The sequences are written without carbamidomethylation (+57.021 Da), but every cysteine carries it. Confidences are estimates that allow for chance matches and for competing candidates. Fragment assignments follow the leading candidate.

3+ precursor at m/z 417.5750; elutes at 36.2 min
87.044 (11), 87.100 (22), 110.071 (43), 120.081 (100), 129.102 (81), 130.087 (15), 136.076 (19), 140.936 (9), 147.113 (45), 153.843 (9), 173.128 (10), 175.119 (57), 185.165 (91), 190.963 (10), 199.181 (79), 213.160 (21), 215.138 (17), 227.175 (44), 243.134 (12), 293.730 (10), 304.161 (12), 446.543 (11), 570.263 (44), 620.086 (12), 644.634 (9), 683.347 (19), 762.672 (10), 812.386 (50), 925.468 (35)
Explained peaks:
| m/z | ion |
|---|---|
| 175.12 | y1 +R |
| 304.16 | y2 +E |
| 570.26 | y4 +HE |
| 683.35 | y5 +L |
| 812.39 | y6 +E |
| 925.47 | y7 +L |
| 213.16 | b2 +VL |
| 185.17 | a2 |
| 199.18 | internal LI-CO |
| 215.14 | internal LE-CO |
| 227.18 | internal LI |
| 243.13 | internal LE |
| 110.07 | imm H |
Top candidate: VLILELHEER
Certainty: confident
PTMs: none
Calculated monoisotopic mass: 1249.7030 Da
Bond coverage: 7 of 9
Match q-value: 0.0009
Neutral mass: 1249.703 Da
Stretches of unproven order: V1-L2, H7-E8

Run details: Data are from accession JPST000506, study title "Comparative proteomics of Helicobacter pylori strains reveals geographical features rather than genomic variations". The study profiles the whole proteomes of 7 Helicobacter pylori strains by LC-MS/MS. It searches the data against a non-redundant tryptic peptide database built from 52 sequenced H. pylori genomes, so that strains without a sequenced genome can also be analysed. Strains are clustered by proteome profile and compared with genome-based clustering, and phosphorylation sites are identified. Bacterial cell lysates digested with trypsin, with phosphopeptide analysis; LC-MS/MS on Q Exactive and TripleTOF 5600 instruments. Sample details: organism: Helicobacter pylori. Protease: trypsin.